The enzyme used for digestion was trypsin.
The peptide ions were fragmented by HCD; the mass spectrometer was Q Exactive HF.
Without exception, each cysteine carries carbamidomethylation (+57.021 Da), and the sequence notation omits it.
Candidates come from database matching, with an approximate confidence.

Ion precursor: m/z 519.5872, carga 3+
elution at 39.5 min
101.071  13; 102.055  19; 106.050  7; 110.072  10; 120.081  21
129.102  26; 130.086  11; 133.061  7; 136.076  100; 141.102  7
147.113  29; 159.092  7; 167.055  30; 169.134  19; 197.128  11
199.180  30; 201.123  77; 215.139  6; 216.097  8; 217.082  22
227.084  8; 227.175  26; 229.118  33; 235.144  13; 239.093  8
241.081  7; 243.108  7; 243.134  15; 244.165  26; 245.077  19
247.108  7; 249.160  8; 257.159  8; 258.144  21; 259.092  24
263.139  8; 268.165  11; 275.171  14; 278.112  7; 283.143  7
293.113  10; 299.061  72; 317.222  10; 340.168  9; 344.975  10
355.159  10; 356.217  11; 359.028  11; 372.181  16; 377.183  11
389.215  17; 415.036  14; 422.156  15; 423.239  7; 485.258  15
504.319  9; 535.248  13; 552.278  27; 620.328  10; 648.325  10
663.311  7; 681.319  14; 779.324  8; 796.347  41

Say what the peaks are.
101.07 imm Q
102.06 imm E
129.10 y1-18
130.09 y1-17
136.08 imm Y
147.11 y1
199.18 a2
227.18 b2
257.16 y2-18
258.14 y2-17
275.17 y2
356.22 b3
389.22 y3
422.16 internal EEY
485.26 b4
535.25 y4-17
552.28 y4
620.33 a5
648.33 b5
663.31 y5-18
681.32 y5
779.32 y6-17
796.35 y6

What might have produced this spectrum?
1. LLEEYIDEYNQK (0.99)

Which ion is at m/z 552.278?
The peak at m/z 552.278 is the ion y4, which here means the last 4 residues (YNQK), charge 1+.